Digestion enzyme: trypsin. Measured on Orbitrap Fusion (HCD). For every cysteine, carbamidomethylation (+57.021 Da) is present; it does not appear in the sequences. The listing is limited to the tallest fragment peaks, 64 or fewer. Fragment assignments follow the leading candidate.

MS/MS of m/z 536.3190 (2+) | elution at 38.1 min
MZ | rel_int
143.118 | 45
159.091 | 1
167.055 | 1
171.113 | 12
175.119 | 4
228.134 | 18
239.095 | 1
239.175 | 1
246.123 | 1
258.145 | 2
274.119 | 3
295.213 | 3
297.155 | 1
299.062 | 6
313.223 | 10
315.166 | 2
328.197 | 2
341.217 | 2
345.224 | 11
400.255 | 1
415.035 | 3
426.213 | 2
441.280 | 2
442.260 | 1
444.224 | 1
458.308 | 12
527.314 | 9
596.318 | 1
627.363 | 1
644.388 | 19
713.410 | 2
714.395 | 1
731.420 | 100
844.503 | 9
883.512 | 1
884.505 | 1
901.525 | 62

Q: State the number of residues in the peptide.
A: Number of residues: 10.

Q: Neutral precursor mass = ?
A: Applying (m/z − 1.00728) × 2 yields 1070.623 Da.

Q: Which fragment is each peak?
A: 175.119: y1; 345.224: y3; 458.308: y4; 644.388: y5; 731.420: y6; 844.503: y7; 901.525: y8; 171.113: b2; 228.134: b3; 341.217: b4; 328.197: y3-NH3; 441.280: y4-NH3; 627.363: y5-NH3; 713.410: y6-H2O; 714.395: y6-NH3; 883.512: y8-H2O; 884.505: y8-NH3; 442.260: y8-H2O^2; 596.318: b6-H2O; 143.118: a2; 313.223: a4; 527.314: p-H2O^2; 246.123: internal SW-CO; 258.145: internal GIS; 274.119: internal SW; 444.224: internal GISW; 159.091: W immonium

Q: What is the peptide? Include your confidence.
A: GLGISWLGLR (prob. 0.99)

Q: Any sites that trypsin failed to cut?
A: Missed sites: 0.

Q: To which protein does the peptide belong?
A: Receptor tyrosine-protein kinase erbB-2 (ERBB2, P04626), residues 447 to 456.